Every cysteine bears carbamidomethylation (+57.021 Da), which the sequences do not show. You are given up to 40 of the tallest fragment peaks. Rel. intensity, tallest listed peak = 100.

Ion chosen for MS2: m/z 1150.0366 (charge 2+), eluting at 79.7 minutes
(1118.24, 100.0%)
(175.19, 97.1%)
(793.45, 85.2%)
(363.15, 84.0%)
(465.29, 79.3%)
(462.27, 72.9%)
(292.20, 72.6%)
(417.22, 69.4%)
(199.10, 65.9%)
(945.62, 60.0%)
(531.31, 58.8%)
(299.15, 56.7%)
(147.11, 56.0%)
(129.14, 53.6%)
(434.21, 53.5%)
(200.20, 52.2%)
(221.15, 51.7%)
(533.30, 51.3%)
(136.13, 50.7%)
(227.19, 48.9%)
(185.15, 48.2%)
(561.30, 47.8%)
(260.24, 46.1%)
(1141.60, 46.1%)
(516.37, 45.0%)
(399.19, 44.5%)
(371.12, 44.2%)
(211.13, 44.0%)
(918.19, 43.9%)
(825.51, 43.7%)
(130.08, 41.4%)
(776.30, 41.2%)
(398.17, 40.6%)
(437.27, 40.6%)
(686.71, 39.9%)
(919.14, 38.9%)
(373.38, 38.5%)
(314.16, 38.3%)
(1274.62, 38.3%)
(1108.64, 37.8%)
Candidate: YGAAVVVM[Oxidation]AFDEQGQADNLER
Posterior probability: 90%
Modified residues: oxidation on M8; Calculated mass: 2298.0587 Da; Error: -0.0 ppm; From protein: Methionine synthase (metH, A0QZX6); Organism: Mycolicibacterium smegmatis; Measured neutral mass: 2298.059 Da
Interpreted peaks: 175.19 [y1], 363.15 [b4], 462.27 [b5], 292.20 [b3], 417.22 [y3], 531.31 [y4], 221.15 [b2], 533.30 [a6], 561.30 [b6], 1274.62 [y11]

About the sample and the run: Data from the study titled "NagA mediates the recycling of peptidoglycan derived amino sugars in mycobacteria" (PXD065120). Species: Mycolicibacterium smegmatis. Experimental condition: material: whole cells; medium: Middlebrook 7H9; time: mid-exponential phase (OD600 0.8); genotype: nagA deletion mutant. The peptides come from proteins digested with trypsin. Run on Orbitrap Fusion. Fragment tolerance: 0.5 m/z.